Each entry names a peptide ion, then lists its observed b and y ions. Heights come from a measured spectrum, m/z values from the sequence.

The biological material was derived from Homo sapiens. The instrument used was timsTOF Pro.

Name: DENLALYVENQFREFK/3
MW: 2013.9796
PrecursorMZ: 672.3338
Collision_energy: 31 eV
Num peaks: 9
245.08 45 b2
359.12 61 b3
543.24 34 b5
579.32 16 y4
680.34 100 y10(2+)
772.40 42 y12(2+)
828.94 46 y13(2+)
885.96 38 y14(2+)
1097.54 20 y8

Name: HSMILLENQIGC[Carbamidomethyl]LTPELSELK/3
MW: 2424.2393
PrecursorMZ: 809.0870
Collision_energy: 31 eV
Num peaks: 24
113.05 71 b2(2+)
412.72 81 b7(2+)
458.75 49 y8(2+)
469.22 46 b4
476.27 14 y4
533.77 95 b9(2+)
582.31 54 b5
590.31 53 b10(2+)
618.82 54 b11(2+)
623.82 58 y11(2+)
695.39 15 b6
744.39 45 y13(2+)
755.38 55 b13(2+)
805.91 93 b14(2+)
815.45 44 y7
916.50 100 y8
918.95 48 b16(2+)
938.48 57 b8
1066.54 27 b9
1144.60 56 y20(2+)
1189.61 34 y10
1246.63 43 y11
1359.72 31 y12
1487.78 33 y13

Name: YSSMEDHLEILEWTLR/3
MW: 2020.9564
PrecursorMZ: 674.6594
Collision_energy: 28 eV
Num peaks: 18
251.10 100 b2
389.25 92 y3
409.23 64 y6(2+)
546.72 53 b9(2+)
575.33 45 y4
659.80 64 b11(2+)
704.37 54 y5
712.88 80 y11(2+)
724.32 64 b12(2+)
777.40 62 y12(2+)
817.46 78 y6
842.92 44 y13(2+)
867.89 31 b14(2+)
886.44 54 y14(2+)
929.95 39 y15(2+)
930.54 65 y7
1059.58 35 y8
1172.67 23 y9